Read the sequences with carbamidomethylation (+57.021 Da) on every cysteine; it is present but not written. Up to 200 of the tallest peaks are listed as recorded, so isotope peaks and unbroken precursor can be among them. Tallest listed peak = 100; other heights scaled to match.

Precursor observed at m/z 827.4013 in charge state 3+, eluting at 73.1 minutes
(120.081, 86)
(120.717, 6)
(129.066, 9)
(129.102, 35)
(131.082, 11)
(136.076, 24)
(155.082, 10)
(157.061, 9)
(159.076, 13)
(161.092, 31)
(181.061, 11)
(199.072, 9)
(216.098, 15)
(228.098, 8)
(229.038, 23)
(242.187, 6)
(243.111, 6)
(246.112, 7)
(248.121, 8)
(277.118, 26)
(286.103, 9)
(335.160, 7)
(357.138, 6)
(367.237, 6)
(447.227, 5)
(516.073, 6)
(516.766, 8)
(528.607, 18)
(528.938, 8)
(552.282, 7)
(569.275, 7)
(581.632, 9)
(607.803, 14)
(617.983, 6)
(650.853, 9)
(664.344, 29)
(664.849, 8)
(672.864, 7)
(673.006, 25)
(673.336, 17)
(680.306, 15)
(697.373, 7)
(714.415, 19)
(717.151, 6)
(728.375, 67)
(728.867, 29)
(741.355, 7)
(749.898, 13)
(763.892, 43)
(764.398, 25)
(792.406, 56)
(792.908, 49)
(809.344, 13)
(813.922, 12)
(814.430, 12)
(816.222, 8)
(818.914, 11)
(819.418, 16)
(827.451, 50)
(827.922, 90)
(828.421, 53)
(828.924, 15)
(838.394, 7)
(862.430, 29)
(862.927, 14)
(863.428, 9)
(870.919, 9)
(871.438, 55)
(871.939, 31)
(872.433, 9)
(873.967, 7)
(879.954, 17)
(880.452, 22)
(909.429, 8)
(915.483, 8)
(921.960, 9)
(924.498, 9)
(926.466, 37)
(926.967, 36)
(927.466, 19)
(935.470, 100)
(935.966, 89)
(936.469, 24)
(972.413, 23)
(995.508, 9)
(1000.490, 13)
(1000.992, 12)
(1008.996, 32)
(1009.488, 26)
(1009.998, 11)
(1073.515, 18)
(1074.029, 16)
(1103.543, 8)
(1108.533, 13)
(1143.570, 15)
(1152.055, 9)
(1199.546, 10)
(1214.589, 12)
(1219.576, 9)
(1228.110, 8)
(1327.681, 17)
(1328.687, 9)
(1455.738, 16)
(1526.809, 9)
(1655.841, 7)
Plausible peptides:
1. KLSELDDRADALQAGASQFESSAA | 0.99
Formula: C103H166N30O41 | Monoisotopic mass: 2479.1827 Da | Mass error: -0.2 ppm | Bond coverage: 13 of 23 | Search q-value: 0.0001 | Taxon: Homo sapiens | Stretches of unproven order: K1-L2, S3-D10, A16-S17
Labelled peaks: 161.09 [y(2)] | 248.12 [y(3)] | 335.16 [y(4)] | 242.19 [b(2)] | 1143.57 [b(10)] | 1214.59 [b(11)] | 607.80 [b(11)++] | 1327.68 [b(12)] | 664.34 [b(12)++] | 1455.74 [b(13)] | 728.38 [b(13)++] | 1526.81 [b(14)] | 763.89 [b(14)++] | 792.41 [b(15)++] | 871.44 [b(17)++] | 935.47 [b(18)++] | 1009.00 [b(19)++] | 1073.52 [b(20)++] | 809.34 [y(8)-NH3] | 818.91 [b(16)-H2O++] | 819.42 [b(16)-NH3++] | 862.43 [b(17)-H2O++] | 926.47 [b(18)-H2O++] | 1000.49 [b(19)-NH3++] | 1108.53 [b(21)-NH3++] | 1152.06 [b(22)-NH3++] | 129.07 [int. AG] | 131.08 [int. AS-CO] | 159.08 [int. AS] | 216.10 [int. SQ] | 277.12 [int. FE] | 120.08 [F immonium] | 664.85 [b(12)++ isotope] | 764.40 [b(14)++ isotope] | 792.91 [b(15)++ isotope] | 862.93 [b(17)-H2O++ isotope] | 863.43 [b(17)-H2O++ 2nd isotope] | 871.94 [b(17)++ isotope] | 872.43 [b(17)++ 2nd isotope] | 926.97 [b(18)-H2O++ isotope] | 927.47 [b(18)-H2O++ 2nd isotope] | 935.97 [b(18)++ isotope] | 936.47 [b(18)++ 2nd isotope] | 1000.99 [b(19)-NH3++ isotope] | 1328.69 [b(12) isotope]

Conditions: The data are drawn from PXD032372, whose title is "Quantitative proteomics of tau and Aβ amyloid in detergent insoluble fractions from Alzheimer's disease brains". The material is from Homo sapiens. The sample: material: frontal cortex; clinical group: Alzheimer's disease. enzyme=Lys-N. Precursors were fragmented using HCD; instrument: Orbitrap Eclipse.